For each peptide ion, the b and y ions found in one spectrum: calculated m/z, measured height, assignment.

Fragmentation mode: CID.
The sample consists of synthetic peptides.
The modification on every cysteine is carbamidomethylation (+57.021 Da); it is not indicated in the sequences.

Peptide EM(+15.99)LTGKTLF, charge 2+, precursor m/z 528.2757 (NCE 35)
166.086 ... 580 "y1" / 277.085 ... 123 "b2" / 279.170 ... 136 "y2" / 380.218 ... 173 "y3" / 389.194 ... 25 "b7^2" /
390.169 ... 148 "b3" / 445.736 ... 407 "b8^2" / 463.754 ... 37 "y8^2" / 491.217 ... 111 "b4" / 508.313 ... 173 "y4" /
548.238 ... 12 "b5" / 565.334 ... 1000 "y5" / 666.382 ... 679 "y6" / 676.333 ... 49 "b6" / 777.381 ... 62 "b7" /
779.466 ... 444 "y7" / 890.465 ... 407 "b8" / 926.502 ... 37 "y8"

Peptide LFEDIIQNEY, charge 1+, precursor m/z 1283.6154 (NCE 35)
425.167 ... 40 "y3" / 505.229 ... 70 "b4" / 553.225 ... 170 "y4" / 618.313 ... 240 "b5" / 666.309 ... 140 "y5" /
731.397 ... 270 "b6" / 779.393 ... 50 "y6" / 859.456 ... 300 "b7" / 894.420 ... 20 "y7" / 973.499 ... 190 "b8" /
1023.463 ... 50 "y8" / 1102.542 ... 1000 "b9"

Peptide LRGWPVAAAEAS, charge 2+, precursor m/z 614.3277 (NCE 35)
270.192 ... 40 "b2" / 306.130 ... 30 "y3" / 355.211 ... 10 "b6^2" / 377.167 ... 50 "y4" / 426.248 ... 70 "b8^2" /
448.204 ... 120 "y5" / 461.767 ... 170 "b9^2" / 513.293 ... 240 "b4" / 519.241 ... 110 "y6" / 526.288 ... 770 "b10^2" /
557.786 ... 50 "y11^2" / 561.806 ... 1000 "b11^2" / 709.414 ... 150 "b6" / 715.362 ... 160 "y8" / 780.452 ... 160 "b7" /
851.489 ... 240 "b8" / 922.526 ... 170 "b9" / 958.463 ... 10 "y10" / 1051.568 ... 140 "b10"

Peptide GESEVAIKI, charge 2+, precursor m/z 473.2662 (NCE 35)
187.071 ... 70 "b2" / 260.197 ... 600 "y2" / 274.103 ... 20 "b3" / 373.281 ... 60 "y3" / 380.234 ... 30 "y7^2" /
403.146 ... 50 "b4" / 407.719 ... 640 "b8^2" / 444.318 ... 160 "y4" / 502.214 ... 120 "b5" / 543.386 ... 60 "y5" /
573.251 ... 80 "b6" / 672.429 ... 30 "y6" / 686.336 ... 1000 "b7" / 759.461 ... 170 "y7" / 814.430 ... 510 "b8"

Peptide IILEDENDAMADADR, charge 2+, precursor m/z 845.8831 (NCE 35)
290.146 ... 70 "y2" / 340.259 ... 300 "b3" / 361.183 ... 200 "y3" / 375.166 ... 50 "y7^2" / 432.679 ... 50 "y8^2" /
469.302 ... 150 "b4" / 476.210 ... 450 "y4" / 489.701 ... 50 "y9^2" / 547.247 ... 770 "y5" / 554.222 ... 20 "y10^2" /
584.329 ... 90 "b5" / 611.736 ... 50 "y11^2" / 676.257 ... 110 "y12^2" / 678.288 ... 560 "y6" / 713.372 ... 210 "b6" /
732.799 ... 970 "y13^2" / 749.325 ... 480 "y7" / 789.341 ... 210 "y14^2" / 827.415 ... 1000 "b7" / 864.352 ... 270 "y8" /
942.441 ... 240 "b8" / 978.395 ... 470 "y9" / 1013.479 ... 200 "b9" / 1107.437 ... 320 "y10" / 1144.519 ... 290 "b10" /
1215.556 ... 230 "b11" / 1222.464 ... 730 "y11" / 1330.583 ... 130 "b12" / 1351.507 ... 400 "y12" / 1401.620 ... 70 "b13" /
1464.591 ... 380 "y13" / 1516.647 ... 110 "b14"

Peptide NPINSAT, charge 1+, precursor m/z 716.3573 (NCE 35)
212.103 ... 20 "b2" / 325.187 ... 360 "b3" / 392.178 ... 40 "y4" / 439.230 ... 280 "b4" / 505.262 ... 30 "y5" /
526.262 ... 290 "b5" / 597.299 ... 1000 "b6" / 602.314 ... 200 "y6"

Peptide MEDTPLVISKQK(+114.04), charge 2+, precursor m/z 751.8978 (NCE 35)
261.156 ... 160 "y1" / 376.117 ... 140 "b3" / 389.214 ... 110 "y2" / 408.751 ... 20 "y6^2" / 465.293 ... 20 "y7^2" /
477.165 ... 300 "b4" / 513.819 ... 140 "y8^2" / 517.309 ... 210 "y3" / 557.794 ... 60 "b10^2" / 564.343 ... 120 "y9^2" /
574.218 ... 20 "b5" / 604.341 ... 1000 "y4" / 621.856 ... 180 "y10^2" / 686.378 ... 140 "y11^2" / 687.302 ... 190 "b6" /
717.425 ... 1000 "y5" / 786.370 ... 260 "b7" / 816.494 ... 320 "y6" / 899.454 ... 340 "b8" / 929.578 ... 80 "y7" /
986.486 ... 110 "b9" / 1026.631 ... 960 "y8" / 1114.581 ... 70 "b10" / 1127.678 ... 100 "y9" / 1242.640 ... 250 "b11"